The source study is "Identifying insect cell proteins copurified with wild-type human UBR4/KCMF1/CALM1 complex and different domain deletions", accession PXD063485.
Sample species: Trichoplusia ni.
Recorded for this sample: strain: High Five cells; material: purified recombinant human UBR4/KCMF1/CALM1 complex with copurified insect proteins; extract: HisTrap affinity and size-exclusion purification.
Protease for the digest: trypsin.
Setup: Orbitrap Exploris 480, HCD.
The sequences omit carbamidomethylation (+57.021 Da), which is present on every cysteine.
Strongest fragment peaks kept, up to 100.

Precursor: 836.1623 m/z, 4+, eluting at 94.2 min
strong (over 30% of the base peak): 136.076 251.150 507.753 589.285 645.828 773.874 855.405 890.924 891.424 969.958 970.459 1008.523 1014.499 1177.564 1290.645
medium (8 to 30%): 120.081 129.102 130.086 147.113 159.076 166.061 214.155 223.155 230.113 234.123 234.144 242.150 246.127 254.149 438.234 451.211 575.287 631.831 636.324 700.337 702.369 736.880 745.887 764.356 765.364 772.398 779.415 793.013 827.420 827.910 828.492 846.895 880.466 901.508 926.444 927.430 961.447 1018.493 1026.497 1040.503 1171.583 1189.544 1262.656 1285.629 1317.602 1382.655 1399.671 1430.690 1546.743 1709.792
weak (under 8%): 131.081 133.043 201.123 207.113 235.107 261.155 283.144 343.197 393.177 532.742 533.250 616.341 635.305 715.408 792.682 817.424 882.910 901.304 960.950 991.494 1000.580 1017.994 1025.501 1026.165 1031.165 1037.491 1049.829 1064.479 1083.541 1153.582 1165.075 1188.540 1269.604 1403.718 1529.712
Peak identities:
y_1 +K	147.113
y_2 +S	234.144
y_4 +GF	438.234
y_7 +NRA	779.415
y_8 +T	880.466
y_9 +Q	1008.523
y_10 +Y	1171.583
y_11 +N	1285.629
y_12 +N	1399.671
y_12^2	700.337
y_13 +F	1546.743
y_13^2	773.874
y_14 +Y	1709.792
y_14^2	855.405
y_15^2 +A	890.924
y_16^2 +A	926.444
y_17^2 +S	969.958
y_18^2 +L	1026.497
y_26^3	1031.165
b_2 +LH	251.150
b_8	1014.499
b_8^2	507.753
b_9 +Y	1177.564
b_9^2	589.285
b_10 +L	1290.645
b_10^2	645.828
b_11^2 +L	702.369
b_12^2 +S	745.887
y_1-H2O	129.102
y_1-NH3	130.086
y_9-NH3	991.494
y_10-H2O	1153.582
y_12-NH3	1382.655
y_13-NH3	1529.712
y_13-NH3^2	765.364
y_14-NH3^2	846.895
y_17-H2O^2	960.950
y_17-NH3^2	961.447
y_18-NH3^2	1017.994
b_12-H2O^2	736.880
b_13-H2O^2	772.398
a_2	223.155
a_10	1262.656
internal SA-CO	131.081
internal SA	159.076
internal LS	201.123
internal AY-CO	207.113
internal QT	230.113
internal AY	235.107
internal LSAA	343.197
internal YQT	393.177
F immonium	120.081
Y immonium	136.076
y_15^2 isotope	891.424
y_17^2 isotope	970.459
y_18-NH3^2 isotope	1018.493
Best candidate: LHLERSYDYLLSAAYFNNYQTNRAGFSK - secure, 99%
Theoretical neutral mass: 3340.6265 Da | Intensity explained: 75% | Backbone bonds with an ion: 18 of 27 | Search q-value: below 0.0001 | Protein match: Ferritin light chain (Fer2LCH, A0A7E5WUT2) | Position in protein: 66-93